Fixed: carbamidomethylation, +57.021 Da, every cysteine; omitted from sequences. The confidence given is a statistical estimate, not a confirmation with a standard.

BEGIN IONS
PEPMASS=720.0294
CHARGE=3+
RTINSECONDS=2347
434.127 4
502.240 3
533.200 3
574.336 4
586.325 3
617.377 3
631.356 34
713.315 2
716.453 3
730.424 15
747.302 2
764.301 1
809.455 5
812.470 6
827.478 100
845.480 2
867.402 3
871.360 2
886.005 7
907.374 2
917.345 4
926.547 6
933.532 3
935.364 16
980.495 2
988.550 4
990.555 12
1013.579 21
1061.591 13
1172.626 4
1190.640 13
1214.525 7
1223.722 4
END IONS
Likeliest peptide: GMDVVDM(+15.99)GNPLSVPVGGATLGR
Reliability: moderate, 80%
Runners-up: GM(+15.99)DVVDMGNPLSVPVGGATLGR - very weak, 10%
Source protein: ATP synthase subunit beta, chloroplastic (atpB, P19366)
Residues: 88-109
Protein's organism: Arabidopsis thaliana
Assigned peaks, taking the likeliest candidate:
502.240 → b(5)
574.336 → y(6)
631.356 → y(7)
730.424 → y(8)
764.301 → b(7)
827.478 → y(9)
907.374 → a(9)
926.547 → y(10)
935.364 → b(9)
1013.579 → y(11)
1214.525 → b(12)-H2O
1223.722 → y(13)

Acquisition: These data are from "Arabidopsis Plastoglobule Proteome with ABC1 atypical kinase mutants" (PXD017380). Sample: Arabidopsis thaliana. Conditions of this sample: strain: Col-0; time: 2.5 weeks growth; medium: soil, 16 hour photoperiod. Proteins were subjected to digestion with trypsin. Analysis was carried out on Q Exactive.